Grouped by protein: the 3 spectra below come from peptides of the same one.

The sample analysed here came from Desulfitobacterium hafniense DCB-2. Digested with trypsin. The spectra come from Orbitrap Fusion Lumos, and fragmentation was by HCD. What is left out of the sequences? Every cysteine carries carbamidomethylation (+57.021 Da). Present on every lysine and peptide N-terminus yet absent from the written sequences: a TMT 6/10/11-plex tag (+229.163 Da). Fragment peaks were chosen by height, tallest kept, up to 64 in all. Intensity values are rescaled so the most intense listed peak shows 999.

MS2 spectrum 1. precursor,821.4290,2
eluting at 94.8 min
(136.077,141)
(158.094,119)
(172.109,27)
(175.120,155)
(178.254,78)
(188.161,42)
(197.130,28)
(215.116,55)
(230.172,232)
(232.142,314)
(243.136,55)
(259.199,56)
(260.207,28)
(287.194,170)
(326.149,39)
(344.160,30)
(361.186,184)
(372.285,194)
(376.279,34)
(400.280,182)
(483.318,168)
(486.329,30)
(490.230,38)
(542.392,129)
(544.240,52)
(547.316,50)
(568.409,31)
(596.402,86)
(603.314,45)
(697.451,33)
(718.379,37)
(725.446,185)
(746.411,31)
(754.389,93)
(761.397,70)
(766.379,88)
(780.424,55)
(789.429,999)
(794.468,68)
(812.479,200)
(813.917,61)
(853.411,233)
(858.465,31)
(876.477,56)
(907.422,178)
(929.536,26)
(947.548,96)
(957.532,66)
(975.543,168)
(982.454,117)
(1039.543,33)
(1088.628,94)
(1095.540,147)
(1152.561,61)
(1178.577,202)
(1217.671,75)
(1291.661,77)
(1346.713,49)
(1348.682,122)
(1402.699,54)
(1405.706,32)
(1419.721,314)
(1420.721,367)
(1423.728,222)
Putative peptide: GLM(+15.99)IESYLEEGR, 0.99
Fragment annotation: 136.077: imm. Y, 158.094: y1-NH3, 175.120: y1, 215.116: y2-NH3, 230.172: intact tag, 232.142: y2, 243.136: IE internal, 259.199: a1, 287.194: b1, 344.160: y3-NH3, 361.186: y3, 372.285: a2, 400.280: b2, 483.318: b3-CH4SO, 490.230: y4, 547.316: b3, 596.402: b4-CH4SO, 603.314: y5, 725.446: b5-CH4SO, 766.379: y6, 789.429: prec-CH4SO^2+, 812.479: b6-CH4SO, 853.411: y7, 858.465: b6-H2O, 876.477: b6, 975.543: b7-CH4SO, 982.454: y8, 1039.543: b7, 1088.628: b8-CH4SO, 1095.540: y9, 1178.577: y10-CH4SO, 1217.671: b9-CH4SO, 1291.661: y11-CH4SO, 1346.713: b10-CH4SO

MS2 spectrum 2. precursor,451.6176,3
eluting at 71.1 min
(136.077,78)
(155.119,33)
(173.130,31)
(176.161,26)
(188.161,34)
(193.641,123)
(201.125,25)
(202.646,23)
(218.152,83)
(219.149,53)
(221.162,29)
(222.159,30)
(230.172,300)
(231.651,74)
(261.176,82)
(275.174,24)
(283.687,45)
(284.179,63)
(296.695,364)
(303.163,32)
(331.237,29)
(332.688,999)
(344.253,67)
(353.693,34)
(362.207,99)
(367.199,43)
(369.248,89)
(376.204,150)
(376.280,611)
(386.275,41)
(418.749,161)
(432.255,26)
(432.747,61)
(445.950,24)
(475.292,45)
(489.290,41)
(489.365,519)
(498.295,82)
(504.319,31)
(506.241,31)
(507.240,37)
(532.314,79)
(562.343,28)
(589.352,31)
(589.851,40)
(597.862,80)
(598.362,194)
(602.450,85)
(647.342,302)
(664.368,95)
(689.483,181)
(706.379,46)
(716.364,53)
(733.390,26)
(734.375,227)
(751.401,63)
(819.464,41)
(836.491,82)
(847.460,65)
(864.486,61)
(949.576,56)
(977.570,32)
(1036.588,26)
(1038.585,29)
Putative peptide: RYDSLLK, 0.99
Fragment annotation: 136.077: imm. Y, 173.130: SL-CO internal, 193.641: b1^2+, 201.125: SL internal, 230.172: intact tag, 275.174: b2^2+, 332.688: b3^2+, 367.199: b4-H2O^2+, 376.204: b4^2+, 376.280: y1, 386.275: b1, 432.747: b5^2+, 489.290: b6^2+, 489.365: y2, 532.314: b2-NH3, 602.450: y3, 647.342: b3-NH3, 664.368: b3, 689.483: y4, 733.390: b4-H2O, 734.375: b4-NH3, 751.401: b4, 836.491: a5, 847.460: b5-NH3, 864.486: b5, 949.576: a6, 977.570: b6

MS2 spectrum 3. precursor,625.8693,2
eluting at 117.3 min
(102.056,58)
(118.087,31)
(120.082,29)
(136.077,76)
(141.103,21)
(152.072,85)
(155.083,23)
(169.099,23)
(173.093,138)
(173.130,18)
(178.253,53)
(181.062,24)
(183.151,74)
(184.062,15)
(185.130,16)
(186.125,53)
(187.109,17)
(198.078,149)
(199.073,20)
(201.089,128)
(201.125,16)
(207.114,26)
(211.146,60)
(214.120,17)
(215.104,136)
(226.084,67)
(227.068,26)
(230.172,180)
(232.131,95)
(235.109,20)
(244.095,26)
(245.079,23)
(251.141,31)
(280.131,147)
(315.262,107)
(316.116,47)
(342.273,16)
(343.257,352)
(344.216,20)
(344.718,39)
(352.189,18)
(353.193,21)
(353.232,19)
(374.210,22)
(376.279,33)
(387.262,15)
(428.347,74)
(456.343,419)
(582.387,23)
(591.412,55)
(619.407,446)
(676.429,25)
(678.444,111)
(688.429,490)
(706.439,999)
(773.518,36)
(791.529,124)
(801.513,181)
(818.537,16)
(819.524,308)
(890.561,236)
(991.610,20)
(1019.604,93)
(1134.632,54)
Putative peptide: LIYSIAENV, 0.99
Fragment annotation: 102.056: imm. E, 118.087: y1, 136.077: imm. Y, 173.093: AE-CO internal, 173.130: SI-CO internal, 185.130: IA internal, 201.089: AE internal, 201.125: SI internal, 214.120: y2-H2O, 215.104: y2-NH3, 226.084: EN-H2O internal, 230.172: intact tag, 232.131: y2, 244.095: EN internal, 315.262: a1, 343.257: b1, 428.347: a2, 456.343: b2, 591.412: a3, 619.407: b3, 678.444: a4, 688.429: b4-H2O, 706.439: b4, 791.529: a5, 801.513: b5-H2O, 819.524: b5, 890.561: b6, 991.610: a7, 1019.604: b7

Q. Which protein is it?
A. Phospho-2-dehydro-3-deoxyheptonate aldolase (Dhaf_2517, B8FUD1).

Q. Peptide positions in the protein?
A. RYDSLLK (287-293), GLMIESYLEEGR (298-309), LIYSIAENV (334-342).

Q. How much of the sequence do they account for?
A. 8%, that is 28 of 342 residues.